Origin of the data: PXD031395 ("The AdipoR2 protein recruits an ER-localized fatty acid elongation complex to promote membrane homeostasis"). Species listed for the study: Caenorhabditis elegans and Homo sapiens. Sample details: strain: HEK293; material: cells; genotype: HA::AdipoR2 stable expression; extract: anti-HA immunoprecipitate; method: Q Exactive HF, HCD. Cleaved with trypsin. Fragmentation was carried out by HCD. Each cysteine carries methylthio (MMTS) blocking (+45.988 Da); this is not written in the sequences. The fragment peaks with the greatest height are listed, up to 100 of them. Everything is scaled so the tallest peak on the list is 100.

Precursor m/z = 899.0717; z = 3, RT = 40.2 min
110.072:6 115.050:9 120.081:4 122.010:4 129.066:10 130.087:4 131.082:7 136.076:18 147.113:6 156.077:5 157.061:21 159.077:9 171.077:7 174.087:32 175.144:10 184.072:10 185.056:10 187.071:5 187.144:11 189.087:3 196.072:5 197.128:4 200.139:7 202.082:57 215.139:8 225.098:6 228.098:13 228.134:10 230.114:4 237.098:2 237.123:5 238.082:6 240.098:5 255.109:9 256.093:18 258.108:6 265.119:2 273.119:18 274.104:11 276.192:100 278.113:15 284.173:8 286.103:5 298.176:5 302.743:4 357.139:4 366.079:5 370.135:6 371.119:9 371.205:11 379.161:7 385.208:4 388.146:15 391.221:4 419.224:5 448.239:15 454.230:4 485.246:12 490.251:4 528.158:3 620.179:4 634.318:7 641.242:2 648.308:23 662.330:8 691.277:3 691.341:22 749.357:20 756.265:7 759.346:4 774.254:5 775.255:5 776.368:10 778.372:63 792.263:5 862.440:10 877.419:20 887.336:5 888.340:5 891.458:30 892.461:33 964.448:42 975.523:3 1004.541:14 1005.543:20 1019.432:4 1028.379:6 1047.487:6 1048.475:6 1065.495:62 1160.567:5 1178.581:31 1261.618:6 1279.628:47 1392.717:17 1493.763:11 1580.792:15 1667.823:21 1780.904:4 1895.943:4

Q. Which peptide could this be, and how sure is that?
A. NSADCTYNLSSTLTLTSTQYNSHK, firm

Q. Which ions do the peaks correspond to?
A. 1065.495: y9, 202.082: b2, 1279.628: y11, 964.448: y8, 174.087: a2, 1178.581: y10, 648.308: y5, 1667.823: y15, 877.419: y7, 136.076: imm(Y), 273.119: b3, 256.093: b3-NH3, 1392.717: y12, 278.113: int YN, 1580.792: y14, 388.146: b4, 485.246: y4, 187.144: int TL-CO, 274.104: int SAD, 371.205: y3, 1493.763: y13, 184.072: b2-H2O, 228.134: int NL, 185.056: b2-NH3, 776.368: y6, 255.109: b3-H2O, 159.077: int SA, 371.119: b4-NH3, 284.173: y2, 215.139: int TL, 200.139: int NL-CO, 379.161: int TYN, 131.082: int SA-CO, 171.077: int ST-H2O, 1028.379: b9, 1048.475: y9-NH3, 147.113: y1, 1261.618: y11-H2O, 370.135: b4-H2O, 225.098: int SH, 1047.487: y9-H2O, 110.072: imm(H), 187.071: int AD, 237.123: int TY-CO, 1160.567: y10-H2O, 366.079: int DCT, 759.346: y6-NH3, 197.128: int TL-H2O, 130.087: y1-NH3, 1780.904: y16, 230.114: int TQ, 620.179: b6-H2O, 528.158: int CTYN, 189.087: int ST, 265.119: int TY

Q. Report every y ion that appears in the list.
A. y1, y2, y3, y4, y5, y6, y7, y8, y9, y10, y11, y12, y13, y14, y15 and y16.

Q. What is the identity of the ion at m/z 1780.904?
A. m/z 1780.904 is labelled y16, which refers to the last 16 residues (LSSTLTLTSTQYNSHK), charge 1+.

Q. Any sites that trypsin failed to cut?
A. No missed cleavages.